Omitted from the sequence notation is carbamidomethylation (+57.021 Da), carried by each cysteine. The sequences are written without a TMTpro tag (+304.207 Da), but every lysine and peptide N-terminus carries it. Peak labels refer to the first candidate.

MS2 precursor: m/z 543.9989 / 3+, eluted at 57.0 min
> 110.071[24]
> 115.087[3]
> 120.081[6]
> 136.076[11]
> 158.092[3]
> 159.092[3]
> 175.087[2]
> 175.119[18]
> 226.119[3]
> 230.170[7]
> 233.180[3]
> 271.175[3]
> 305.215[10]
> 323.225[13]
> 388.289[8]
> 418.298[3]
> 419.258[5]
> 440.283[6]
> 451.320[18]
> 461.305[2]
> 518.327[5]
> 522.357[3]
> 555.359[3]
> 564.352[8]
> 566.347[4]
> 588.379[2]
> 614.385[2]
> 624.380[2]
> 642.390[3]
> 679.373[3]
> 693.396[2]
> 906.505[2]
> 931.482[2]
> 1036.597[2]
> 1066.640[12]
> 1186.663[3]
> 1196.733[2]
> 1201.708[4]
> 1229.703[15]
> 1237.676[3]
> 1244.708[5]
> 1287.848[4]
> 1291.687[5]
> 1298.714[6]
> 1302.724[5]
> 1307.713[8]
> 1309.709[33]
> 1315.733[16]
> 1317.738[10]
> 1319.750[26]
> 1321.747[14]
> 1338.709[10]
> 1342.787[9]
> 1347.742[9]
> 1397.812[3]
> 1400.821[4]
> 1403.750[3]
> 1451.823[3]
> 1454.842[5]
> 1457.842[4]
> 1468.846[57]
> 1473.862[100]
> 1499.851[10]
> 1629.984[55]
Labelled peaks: Y immonium at 136.076 | y1-NH3 at 158.092 | y1 at 175.119 | y2-NH3 at 271.175 | cleaved tag at 305.215 | y4 at 564.352 | y5 at 693.396 | b4 at 1066.640 | y7 at 1196.733 | a5 at 1201.708 | b5 at 1229.703 | b6 at 1342.787 | precursor at 1629.984
Best candidate: EKAEYLLR - probable, 90%
Modified residues: only the fixed ones
Formula: C62[13C]14H126N14[15N]4O20
Mass error: +0.1 ppm
Bonds covered: 6 of 7
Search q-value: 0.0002
From protein: CCR4-NOT transcription complex, subunit 1 (Cnot1, G3V7M0)
Residues: 1850-1857
Taxon: Rattus norvegicus
Precursor neutral mass: 1628.975 Da

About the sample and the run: Biological source: Rattus norvegicus. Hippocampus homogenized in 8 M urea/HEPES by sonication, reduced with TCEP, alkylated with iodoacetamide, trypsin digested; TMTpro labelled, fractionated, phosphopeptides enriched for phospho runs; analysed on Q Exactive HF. Sample details: material: hippocampus; time: young adult (8 weeks old at start); tmt mix: ethanol gavage and water gavage rats; fraction: 6. The digestion used trypsin. Mass spectrometer: Q Exactive HF.